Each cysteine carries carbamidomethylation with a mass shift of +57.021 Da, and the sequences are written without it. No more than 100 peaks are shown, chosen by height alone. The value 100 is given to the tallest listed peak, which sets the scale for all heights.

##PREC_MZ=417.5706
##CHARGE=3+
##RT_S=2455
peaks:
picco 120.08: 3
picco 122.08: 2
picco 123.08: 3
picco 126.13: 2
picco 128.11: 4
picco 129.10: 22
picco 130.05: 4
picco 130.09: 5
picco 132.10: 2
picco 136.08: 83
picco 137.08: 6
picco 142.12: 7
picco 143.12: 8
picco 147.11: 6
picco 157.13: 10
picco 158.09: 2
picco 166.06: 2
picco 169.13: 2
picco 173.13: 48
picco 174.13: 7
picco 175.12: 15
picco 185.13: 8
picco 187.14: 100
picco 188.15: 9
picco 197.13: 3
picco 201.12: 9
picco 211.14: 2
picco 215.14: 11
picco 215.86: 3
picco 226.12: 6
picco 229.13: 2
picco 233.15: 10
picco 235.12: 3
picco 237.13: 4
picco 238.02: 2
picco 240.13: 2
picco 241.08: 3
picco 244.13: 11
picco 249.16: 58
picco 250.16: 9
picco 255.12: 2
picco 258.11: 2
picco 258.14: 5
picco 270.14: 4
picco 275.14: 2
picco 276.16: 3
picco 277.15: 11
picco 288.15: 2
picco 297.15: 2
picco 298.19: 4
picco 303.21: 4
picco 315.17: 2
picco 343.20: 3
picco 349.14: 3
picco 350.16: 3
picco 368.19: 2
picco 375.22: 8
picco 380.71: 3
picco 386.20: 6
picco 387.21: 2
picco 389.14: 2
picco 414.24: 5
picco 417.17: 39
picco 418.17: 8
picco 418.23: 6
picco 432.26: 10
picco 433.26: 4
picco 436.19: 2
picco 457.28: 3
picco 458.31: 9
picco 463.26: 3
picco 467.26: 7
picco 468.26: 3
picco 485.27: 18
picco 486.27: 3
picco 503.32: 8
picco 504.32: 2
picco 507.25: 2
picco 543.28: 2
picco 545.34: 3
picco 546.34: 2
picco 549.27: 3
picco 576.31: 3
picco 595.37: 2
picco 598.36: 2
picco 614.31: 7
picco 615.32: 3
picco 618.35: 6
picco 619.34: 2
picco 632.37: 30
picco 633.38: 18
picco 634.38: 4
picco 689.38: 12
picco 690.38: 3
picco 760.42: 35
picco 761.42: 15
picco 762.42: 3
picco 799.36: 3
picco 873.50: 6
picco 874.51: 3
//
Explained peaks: 147.11 is y1 +K, 276.16 is y2 +E, 375.22 is y3 +V, 503.32 is y4 +K, 618.35 is y5 +D, 689.38 is y6 +A, 760.42 is y7 +A, 380.71 is y7^2+, 873.50 is y8 +I, 215.14 is b2 +TL, 129.10 is y1-18, 130.09 is y1-17, 258.14 is y2-18, 197.13 is b2-18, 187.14 is a2, 258.11 is AAD internal, 315.17 is ADK internal, 343.20 is DKV internal, 386.20 is AADK internal, 414.24 is ADKV internal, 136.08 is imm Y, 137.08 is imm Y 13C, 188.15 is a2 13C, 387.21 is AADK internal 13C, 504.32 is y4 13C, 690.38 is y6 13C, 761.42 is y7 13C, 762.42 is y7 13C2, 874.51 is y8 13C
Candidates, best first:
1) TLYIAADKVEK	confident, 99%
Matched intensity: 43% | Bond coverage: 9 of 10 | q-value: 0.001 | Observed mass: 1249.690 Da | Residues the ladder does not order: T1-L2

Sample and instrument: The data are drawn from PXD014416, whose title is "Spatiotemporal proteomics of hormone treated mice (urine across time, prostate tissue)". Taxon: Mus musculus. Sample details: material: urine; treatment: untreated (before hormone pellet); time: 0 weeks. Digestion protease: trypsin. Precursors were fragmented using HCD; instrument: Q Exactive.